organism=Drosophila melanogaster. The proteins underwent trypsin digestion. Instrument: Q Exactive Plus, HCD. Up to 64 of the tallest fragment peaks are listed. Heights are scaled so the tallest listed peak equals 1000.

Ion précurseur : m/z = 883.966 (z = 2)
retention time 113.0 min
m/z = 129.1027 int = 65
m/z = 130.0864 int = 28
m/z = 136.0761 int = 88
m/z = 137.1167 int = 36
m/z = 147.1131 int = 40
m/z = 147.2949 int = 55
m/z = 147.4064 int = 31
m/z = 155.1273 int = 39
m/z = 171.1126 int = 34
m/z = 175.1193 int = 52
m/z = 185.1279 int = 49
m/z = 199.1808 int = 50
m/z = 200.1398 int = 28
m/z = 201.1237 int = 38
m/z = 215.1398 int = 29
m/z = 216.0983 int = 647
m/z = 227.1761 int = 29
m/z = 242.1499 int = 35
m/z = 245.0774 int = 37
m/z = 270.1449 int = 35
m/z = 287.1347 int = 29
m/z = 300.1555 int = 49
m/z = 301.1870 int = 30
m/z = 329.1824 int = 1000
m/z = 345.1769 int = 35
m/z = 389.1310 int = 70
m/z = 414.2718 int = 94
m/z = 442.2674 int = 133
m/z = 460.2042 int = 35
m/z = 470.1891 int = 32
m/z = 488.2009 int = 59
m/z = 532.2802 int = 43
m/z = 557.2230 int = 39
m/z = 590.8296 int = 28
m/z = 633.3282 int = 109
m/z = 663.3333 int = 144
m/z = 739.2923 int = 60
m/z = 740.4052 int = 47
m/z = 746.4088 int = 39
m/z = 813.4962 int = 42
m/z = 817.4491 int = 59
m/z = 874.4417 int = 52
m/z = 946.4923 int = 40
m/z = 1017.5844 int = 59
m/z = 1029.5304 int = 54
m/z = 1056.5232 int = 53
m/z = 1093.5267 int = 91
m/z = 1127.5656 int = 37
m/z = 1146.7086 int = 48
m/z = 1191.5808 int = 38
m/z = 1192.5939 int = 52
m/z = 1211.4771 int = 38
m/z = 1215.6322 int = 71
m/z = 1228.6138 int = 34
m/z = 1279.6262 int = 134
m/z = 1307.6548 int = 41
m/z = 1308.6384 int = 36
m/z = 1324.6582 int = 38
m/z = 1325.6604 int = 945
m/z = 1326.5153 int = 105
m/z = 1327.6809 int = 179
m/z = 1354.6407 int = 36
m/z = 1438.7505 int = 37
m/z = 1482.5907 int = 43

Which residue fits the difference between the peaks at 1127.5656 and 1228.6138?
It works out to 101.0482, which fits threonine (T) (residue mass 101.0477).

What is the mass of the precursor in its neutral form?
From (m/z − 1.00728) × 2 we get 1765.917 Da.

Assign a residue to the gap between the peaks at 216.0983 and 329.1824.
For a gap of 113.0841, the match is leucine or isoleucine (L/I), with residue mass 113.0841.

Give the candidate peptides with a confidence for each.
SQLIPTASNNLADWTK(+8) 0.99

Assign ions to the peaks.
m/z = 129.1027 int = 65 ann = unassigned
m/z = 130.0864 int = 28 ann = unassigned
m/z = 136.0761 int = 88 ann = unassigned
m/z = 137.1167 int = 36 ann = y(1)-H2O
m/z = 147.1131 int = 40 ann = unassigned
m/z = 147.2949 int = 55 ann = unassigned
m/z = 147.4064 int = 31 ann = unassigned
m/z = 155.1273 int = 39 ann = y(1)
m/z = 171.1126 int = 34 ann = unassigned
m/z = 175.1193 int = 52 ann = unassigned
m/z = 185.1279 int = 49 ann = int LA
m/z = 199.1808 int = 50 ann = int LI-CO
m/z = 200.1398 int = 28 ann = unassigned
m/z = 201.1237 int = 38 ann = unassigned
m/z = 215.1398 int = 29 ann = unassigned
m/z = 216.0983 int = 647 ann = b(2)
m/z = 227.1761 int = 29 ann = int LI
m/z = 242.1499 int = 35 ann = int QL
m/z = 245.0774 int = 37 ann = unassigned
m/z = 270.1449 int = 35 ann = int PTA
m/z = 287.1347 int = 29 ann = unassigned
m/z = 300.1555 int = 49 ann = int LAD
m/z = 301.1870 int = 30 ann = a(3)
m/z = 329.1824 int = 1000 ann = b(3)
m/z = 345.1769 int = 35 ann = unassigned
m/z = 389.1310 int = 70 ann = unassigned
m/z = 414.2718 int = 94 ann = a(4)
m/z = 442.2674 int = 133 ann = b(4)
m/z = 460.2042 int = 35 ann = unassigned
m/z = 470.1891 int = 32 ann = unassigned
m/z = 488.2009 int = 59 ann = unassigned
m/z = 532.2802 int = 43 ann = unassigned
m/z = 557.2230 int = 39 ann = unassigned
m/z = 590.8296 int = 28 ann = unassigned
m/z = 633.3282 int = 109 ann = unassigned
m/z = 663.3333 int = 144 ann = y(12)^2
m/z = 739.2923 int = 60 ann = unassigned
m/z = 740.4052 int = 47 ann = unassigned
m/z = 746.4088 int = 39 ann = unassigned
m/z = 813.4962 int = 42 ann = unassigned
m/z = 817.4491 int = 59 ann = unassigned
m/z = 874.4417 int = 52 ann = unassigned
m/z = 946.4923 int = 40 ann = unassigned
m/z = 1017.5844 int = 59 ann = unassigned
m/z = 1029.5304 int = 54 ann = unassigned
m/z = 1056.5232 int = 53 ann = y(9)
m/z = 1093.5267 int = 91 ann = unassigned
m/z = 1127.5656 int = 37 ann = y(10)
m/z = 1146.7086 int = 48 ann = unassigned
m/z = 1191.5808 int = 38 ann = unassigned
m/z = 1192.5939 int = 52 ann = unassigned
m/z = 1211.4771 int = 38 ann = unassigned
m/z = 1215.6322 int = 71 ann = unassigned
m/z = 1228.6138 int = 34 ann = y(11)
m/z = 1279.6262 int = 134 ann = unassigned
m/z = 1307.6548 int = 41 ann = b(13)-H2O
m/z = 1308.6384 int = 36 ann = b(13)-NH3
m/z = 1324.6582 int = 38 ann = unassigned
m/z = 1325.6604 int = 945 ann = unassigned
m/z = 1326.5153 int = 105 ann = unassigned
m/z = 1327.6809 int = 179 ann = unassigned
m/z = 1354.6407 int = 36 ann = unassigned
m/z = 1438.7505 int = 37 ann = y(13)
m/z = 1482.5907 int = 43 ann = unassigned

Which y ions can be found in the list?
y1, y9, y10, y11, y12 and y13.